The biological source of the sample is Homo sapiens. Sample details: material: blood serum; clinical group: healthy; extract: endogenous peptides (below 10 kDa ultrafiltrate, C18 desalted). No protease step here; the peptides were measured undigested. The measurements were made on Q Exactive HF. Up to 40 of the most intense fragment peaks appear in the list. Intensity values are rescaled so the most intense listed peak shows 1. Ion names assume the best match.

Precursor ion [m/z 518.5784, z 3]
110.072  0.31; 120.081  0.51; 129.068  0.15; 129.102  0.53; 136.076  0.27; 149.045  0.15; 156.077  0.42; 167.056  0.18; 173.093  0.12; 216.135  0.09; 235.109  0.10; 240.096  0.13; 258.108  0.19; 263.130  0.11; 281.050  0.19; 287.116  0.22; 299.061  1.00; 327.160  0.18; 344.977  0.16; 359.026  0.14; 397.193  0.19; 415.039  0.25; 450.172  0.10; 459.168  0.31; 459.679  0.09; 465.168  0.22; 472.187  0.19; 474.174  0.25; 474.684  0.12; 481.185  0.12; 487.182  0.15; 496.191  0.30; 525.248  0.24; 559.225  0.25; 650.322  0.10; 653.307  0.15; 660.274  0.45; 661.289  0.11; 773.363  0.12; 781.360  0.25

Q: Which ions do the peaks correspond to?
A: 156.077: y1 +H, 287.116: y2 +M, 559.225: y5 +SGQ, 660.274: y6 +T, 773.363: y7 +I, 397.193: b4, 525.248: b5 +Q, 653.307: b6 +Q, 781.360: b7 +Q, 650.322: PPAQQQ internal, 110.072: H immonium

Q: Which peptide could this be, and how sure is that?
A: MPPAQQQITSGQMH (prob. 99%)